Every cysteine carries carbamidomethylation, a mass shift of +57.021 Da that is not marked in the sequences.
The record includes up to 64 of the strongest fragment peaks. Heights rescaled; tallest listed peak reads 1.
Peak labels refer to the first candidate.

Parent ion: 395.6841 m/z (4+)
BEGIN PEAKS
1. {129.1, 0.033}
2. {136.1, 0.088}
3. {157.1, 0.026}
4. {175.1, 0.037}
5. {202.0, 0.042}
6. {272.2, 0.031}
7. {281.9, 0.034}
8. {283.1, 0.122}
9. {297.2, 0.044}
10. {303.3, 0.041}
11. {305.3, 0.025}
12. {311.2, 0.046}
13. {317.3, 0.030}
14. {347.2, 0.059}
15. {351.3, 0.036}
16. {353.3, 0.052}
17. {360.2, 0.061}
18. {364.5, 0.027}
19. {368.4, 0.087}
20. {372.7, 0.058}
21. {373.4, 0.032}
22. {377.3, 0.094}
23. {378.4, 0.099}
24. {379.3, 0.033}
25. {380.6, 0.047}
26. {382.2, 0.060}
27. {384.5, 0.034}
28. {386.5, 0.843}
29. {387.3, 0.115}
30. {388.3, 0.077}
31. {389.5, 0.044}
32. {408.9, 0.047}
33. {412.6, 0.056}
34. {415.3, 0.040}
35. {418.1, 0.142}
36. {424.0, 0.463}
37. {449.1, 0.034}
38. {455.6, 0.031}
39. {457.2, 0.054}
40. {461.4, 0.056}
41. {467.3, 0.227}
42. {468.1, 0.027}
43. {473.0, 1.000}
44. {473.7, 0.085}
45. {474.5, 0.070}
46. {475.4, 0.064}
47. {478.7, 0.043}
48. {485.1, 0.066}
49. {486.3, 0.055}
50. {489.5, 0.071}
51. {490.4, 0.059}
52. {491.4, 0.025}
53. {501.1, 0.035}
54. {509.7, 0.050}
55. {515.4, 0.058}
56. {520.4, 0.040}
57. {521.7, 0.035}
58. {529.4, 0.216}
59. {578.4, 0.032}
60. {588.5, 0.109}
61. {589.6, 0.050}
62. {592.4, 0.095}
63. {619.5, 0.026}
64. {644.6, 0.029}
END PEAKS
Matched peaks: 424.0 is y11³⁺, 473.0 is y12³⁺, 311.2 is b2, 283.1 is a2, 418.1 is y4 or y11-H2O³⁺, 136.1 is Imm-Y
Leading candidate: YFNHAMCTHSLAK (0.95)
PTMs: only the fixed ones | Elemental formula: C69H102N20O19S2 | Precursor mass error: +0.1 ppm | Intensity explained: 31% | Cleavages seen: 2 of 12 | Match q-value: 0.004 | Species: Staphylococcus aureus

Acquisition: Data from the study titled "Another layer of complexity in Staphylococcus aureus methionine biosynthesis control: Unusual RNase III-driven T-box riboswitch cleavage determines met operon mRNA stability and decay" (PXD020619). Taxonomy: Staphylococcus aureus subsp. aureus str. Newman. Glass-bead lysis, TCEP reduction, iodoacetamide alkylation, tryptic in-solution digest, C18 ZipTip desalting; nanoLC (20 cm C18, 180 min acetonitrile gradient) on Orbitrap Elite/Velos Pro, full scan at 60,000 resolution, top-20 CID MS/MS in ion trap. Recorded for this sample: strain: Newman; material: cells; medium: chemically defined medium without methionine; treatment: methionine addition after methionine deprivation; dose: 10 mM methionine; time: 240 min after methionine addition; method: Orbitrap Elite, label-free. Proteolytic enzyme: trypsin. Fragmentation by CID. The fragment scans are low resolution (about ±0.5 m/z).